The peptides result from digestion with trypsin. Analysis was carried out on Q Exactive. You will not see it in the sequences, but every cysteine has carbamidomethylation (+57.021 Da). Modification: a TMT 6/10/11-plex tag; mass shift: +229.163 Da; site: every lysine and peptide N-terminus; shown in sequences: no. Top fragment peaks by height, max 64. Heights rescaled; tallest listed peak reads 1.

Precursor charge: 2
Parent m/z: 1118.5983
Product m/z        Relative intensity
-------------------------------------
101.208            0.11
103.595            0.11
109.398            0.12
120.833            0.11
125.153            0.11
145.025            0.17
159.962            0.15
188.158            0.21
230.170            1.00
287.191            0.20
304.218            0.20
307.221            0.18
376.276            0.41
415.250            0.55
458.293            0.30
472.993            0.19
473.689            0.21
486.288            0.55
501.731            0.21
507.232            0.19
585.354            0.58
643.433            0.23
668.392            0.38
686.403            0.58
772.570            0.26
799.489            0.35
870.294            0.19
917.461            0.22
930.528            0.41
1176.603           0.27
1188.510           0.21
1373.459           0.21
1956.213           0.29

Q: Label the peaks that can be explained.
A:
ion	m/z
cleaved tag	230.170
b1	287.191
y1	376.276
b2	415.250
a3	458.293
b3	486.288
b4	585.354
y4	643.433
b5-H2O	668.392
b5	686.403
b6	799.489
b7	930.528
b9	1176.603

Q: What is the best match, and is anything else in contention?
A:
* GQAVTLMMDATNMPAVK (confidence 0.99)

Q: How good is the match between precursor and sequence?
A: Theoretical m/z 1118.5988; mass error -0.5 ppm.

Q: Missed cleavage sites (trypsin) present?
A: No.